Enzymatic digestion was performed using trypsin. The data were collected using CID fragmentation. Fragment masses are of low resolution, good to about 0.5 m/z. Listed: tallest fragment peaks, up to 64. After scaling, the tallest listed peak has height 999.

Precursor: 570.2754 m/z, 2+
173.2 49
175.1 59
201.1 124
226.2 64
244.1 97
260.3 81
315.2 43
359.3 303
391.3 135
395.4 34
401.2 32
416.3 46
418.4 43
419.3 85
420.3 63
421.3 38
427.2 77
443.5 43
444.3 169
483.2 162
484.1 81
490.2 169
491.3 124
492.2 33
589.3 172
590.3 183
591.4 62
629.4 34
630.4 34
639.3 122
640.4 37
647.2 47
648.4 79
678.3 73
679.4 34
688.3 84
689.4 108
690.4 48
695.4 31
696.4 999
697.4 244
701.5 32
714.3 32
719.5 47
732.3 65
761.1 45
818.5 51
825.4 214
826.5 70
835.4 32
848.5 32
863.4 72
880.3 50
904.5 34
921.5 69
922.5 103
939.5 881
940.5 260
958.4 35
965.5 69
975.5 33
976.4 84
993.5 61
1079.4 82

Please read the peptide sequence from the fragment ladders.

The precursor ion (m/z 570.2754, charge 2+) has a neutral mass of 1138.536 Da.

y fragments, read from the C-terminus, starting with one water and one proton (19.018):
y2 260.3: +241.3 = a gap (could be K/Q + L/I, in either order)
y3 391.3: +131.0 = M
y5 639.3: +248.0 = a gap (could be F + T, or M(+15.99) + T, in either order)
y6 696.4: +57.1 = G
y7 825.4: +129.0 = E
y8 939.5: +114.1 = N
Gap between the last y ion and the whole peptide (MH+): 200.0 = a gap (could be A + E, or L/I + S, or T + V, in either order)

Reading from the N-terminal end, the b series starts at a proton (1.007):
b2 201.1: +200.1 = a gap (could be A + E, or L/I + S, or T + V, in either order)
b3 315.2: +114.1 = N
b4 444.3: +129.1 = E
b? 880.3: +436.0 = residues left unassigned
b? 993.5: +113.2 = L/I
Step from the last b ion to MH+ less water: 128.0 = K/Q

These steps get as far as <gap 200.1>NEG<gap 248.0>ML(K/Q), leaving the gaps open. Each L may be isoleucine.

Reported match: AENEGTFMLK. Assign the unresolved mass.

Gap 200.1 -> AE (200.080)
Gap 248.0 -> TF (248.116)
The whole peptide comes to 1138.533 Da, against 1138.536 measured.

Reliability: firm
Assigned peaks: [(260.3, "y2"), (391.3, "y3"), (639.3, "y5"), (696.4, "y6"), (825.4, "y7"), (939.5, "y8"), (201.1, "b2"), (315.2, "b3"), (444.3, "b4"), (880.3, "b8"), (993.5, "b9"), (921.5, "y8-H2O"), (922.5, "y8-NH3"), (427.2, "b4-NH3"), (483.2, "b5-H2O"), (732.3, "b7-NH3"), (863.4, "b8-NH3"), (975.5, "b9-H2O"), (976.4, "b9-NH3"), (173.2, "a2"), (416.3, "a4"), (640.4, "y5 iso1"), (697.4, "y6 iso1"), (826.5, "y7 iso1"), (940.5, "y8 iso1")]